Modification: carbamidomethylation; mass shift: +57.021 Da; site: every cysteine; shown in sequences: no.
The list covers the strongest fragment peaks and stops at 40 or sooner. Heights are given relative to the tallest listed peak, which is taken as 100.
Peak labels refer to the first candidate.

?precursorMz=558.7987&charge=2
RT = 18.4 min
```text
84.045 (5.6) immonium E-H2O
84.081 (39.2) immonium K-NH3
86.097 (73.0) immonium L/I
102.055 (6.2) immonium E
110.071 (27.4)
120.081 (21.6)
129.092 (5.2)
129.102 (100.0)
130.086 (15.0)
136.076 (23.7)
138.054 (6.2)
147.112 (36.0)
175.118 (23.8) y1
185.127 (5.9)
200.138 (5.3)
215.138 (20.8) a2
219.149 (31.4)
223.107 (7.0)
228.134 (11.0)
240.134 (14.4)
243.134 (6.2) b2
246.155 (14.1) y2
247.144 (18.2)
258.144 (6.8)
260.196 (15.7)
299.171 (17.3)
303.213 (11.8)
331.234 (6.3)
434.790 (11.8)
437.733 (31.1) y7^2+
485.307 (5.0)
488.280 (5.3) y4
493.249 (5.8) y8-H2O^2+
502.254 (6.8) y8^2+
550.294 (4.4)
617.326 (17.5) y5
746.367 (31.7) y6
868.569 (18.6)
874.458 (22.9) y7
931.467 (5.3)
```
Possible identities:
1) LEKEELEAR | highly likely
Calculated mass: 1115.5823 Da; Explained intensity: 42%; Backbone bonds with an ion: 7 of 8; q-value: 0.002; Source protein: Tripeptidyl-peptidase 2 (100122357, A0A7M7IQV3); Organism: Nasonia vitripennis; Measured neutral mass: 1115.583 Da; Stretches of unproven order: L6-E7

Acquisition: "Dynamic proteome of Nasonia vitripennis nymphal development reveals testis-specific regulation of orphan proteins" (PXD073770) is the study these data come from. Origin (species): Nasonia vitripennis. Enzyme used for proteolysis: trypsin. MS instrument: Q Exactive HF.